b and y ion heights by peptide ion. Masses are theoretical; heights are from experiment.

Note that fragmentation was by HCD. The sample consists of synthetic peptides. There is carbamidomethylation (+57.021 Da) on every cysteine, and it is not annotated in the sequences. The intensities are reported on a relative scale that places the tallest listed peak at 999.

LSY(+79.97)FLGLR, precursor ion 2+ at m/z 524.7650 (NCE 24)
<pre>
175.119 = 110 [y(1)]
201.123 = 360 [b(2)]
288.203 = 60 [y(2)]
345.224 = 529 [y(3)]
444.153 = 160 [b(3)]
458.309 = 250 [y(4)]
468.223 = 639 [y(7)^2]
591.221 = 210 [b(4)]
605.377 = 350 [y(5)]
704.305 = 70 [b(5)]
761.327 = 30 [b(6)]
848.407 = 839 [y(6)]
874.411 = 20 [b(7)]
935.439 = 999 [y(7)]
</pre>

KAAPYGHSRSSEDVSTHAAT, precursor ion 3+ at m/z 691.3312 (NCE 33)
<pre>
120.066 = 62 [y(1)]
191.103 = 49 [y(2)]
200.139 = 148 [b(2)]
271.176 = 444 [b(3)]
399.199 = 210 [y(4)]
500.246 = 62 [y(5)]
587.278 = 74 [y(6)]
636.310 = 49 [b(12)^2]
674.310 = 25 [y(13)^2]
686.347 = 160 [y(7)]
693.823 = 321 [b(13)^2]
742.840 = 74 [y(14)^2]
743.358 = 210 [b(14)^2]
771.351 = 333 [y(15)^2]
786.874 = 247 [b(15)^2]
801.374 = 37 [y(8)]
837.398 = 999 [b(16)^2]
852.882 = 111 [y(16)^2]
901.409 = 851 [y(17)^2]
905.927 = 173 [b(17)^2]
936.927 = 308 [y(18)^2]
941.446 = 62 [b(18)^2]
972.446 = 308 [y(19)^2]
1386.640 = 37 [b(13)]
</pre>

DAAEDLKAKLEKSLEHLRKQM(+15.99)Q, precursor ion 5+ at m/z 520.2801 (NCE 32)
<pre>
147.076 = 151 [y(1)]
187.071 = 999 [b(2)]
258.108 = 121 [b(3)]
294.112 = 61 [y(2)]
387.151 = 30 [b(4)]
410.229 = 30 [y(6)^2]
471.926 = 61 [y(11)^3]
478.758 = 212 [y(7)^2]
514.940 = 61 [y(12)^3]
543.280 = 121 [y(8)^2]
552.635 = 182 [y(13)^3]
595.333 = 182 [y(14)^3]
599.822 = 484 [y(9)^2]
619.012 = 484 [y(15)^3]
643.338 = 545 [y(10)^2]
661.710 = 484 [y(16)^3]
699.405 = 303 [y(17)^3]
706.366 = 30 [y(5)]
707.385 = 242 [y(11)^2]
726.074 = 30 [b(19)^3]
737.747 = 757 [y(18)^3]
771.906 = 151 [y(12)^2]
780.762 = 212 [y(19)^3]
804.441 = 30 [y(20)^3]
819.451 = 30 [y(6)]
828.448 = 151 [y(13)^2]
892.496 = 61 [y(14)^2]
928.015 = 91 [y(15)^2]
</pre>